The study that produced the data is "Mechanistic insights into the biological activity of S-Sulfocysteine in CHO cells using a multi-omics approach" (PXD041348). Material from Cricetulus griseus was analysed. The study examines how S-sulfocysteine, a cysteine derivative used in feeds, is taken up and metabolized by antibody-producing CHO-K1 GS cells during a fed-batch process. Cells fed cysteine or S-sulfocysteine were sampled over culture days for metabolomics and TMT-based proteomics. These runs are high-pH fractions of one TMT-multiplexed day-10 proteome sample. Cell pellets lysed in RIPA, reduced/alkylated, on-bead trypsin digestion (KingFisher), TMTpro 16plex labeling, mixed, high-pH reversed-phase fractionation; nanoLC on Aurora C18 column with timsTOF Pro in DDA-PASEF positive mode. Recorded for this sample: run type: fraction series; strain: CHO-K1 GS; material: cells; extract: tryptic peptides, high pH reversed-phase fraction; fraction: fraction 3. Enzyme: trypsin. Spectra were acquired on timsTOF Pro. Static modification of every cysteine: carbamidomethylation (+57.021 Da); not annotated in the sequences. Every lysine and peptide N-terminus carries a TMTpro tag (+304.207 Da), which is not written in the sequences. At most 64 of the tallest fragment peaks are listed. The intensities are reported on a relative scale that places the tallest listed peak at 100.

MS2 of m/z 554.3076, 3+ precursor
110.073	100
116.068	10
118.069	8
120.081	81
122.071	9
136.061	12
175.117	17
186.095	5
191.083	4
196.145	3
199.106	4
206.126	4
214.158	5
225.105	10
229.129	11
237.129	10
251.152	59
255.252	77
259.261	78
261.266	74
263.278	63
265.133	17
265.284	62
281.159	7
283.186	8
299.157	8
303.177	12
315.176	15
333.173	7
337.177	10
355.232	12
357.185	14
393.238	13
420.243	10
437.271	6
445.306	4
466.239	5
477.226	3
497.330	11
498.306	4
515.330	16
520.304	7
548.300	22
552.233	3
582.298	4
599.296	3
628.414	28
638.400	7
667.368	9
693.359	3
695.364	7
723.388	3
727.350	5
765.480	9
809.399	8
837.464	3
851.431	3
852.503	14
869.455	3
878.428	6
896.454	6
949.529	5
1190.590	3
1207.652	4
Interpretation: DQFNSHIQLVR (prob. 0.99)
Modifications: only the fixed ones
Calculated mass: 1659.9017 Da
Precursor mass error: -0.5 ppm
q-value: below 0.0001
Protein match: RING finger protein 214 (Rnf214, G3IAK3)
Stretches of unproven order: Q8-V10
What each peak is:
175.117	y1
515.330	y4
628.414	y5
765.480	y6
852.503	y7
420.243	b1
548.300	b2
695.364	b3
809.399	b4
896.454	b5
498.306	y4-NH3
949.529	y8-NH3
878.428	b5-H2O
520.304	a2
667.368	a3
355.232	IQL internal
466.239	SHIQ internal
110.073	immonium H
120.081	immonium F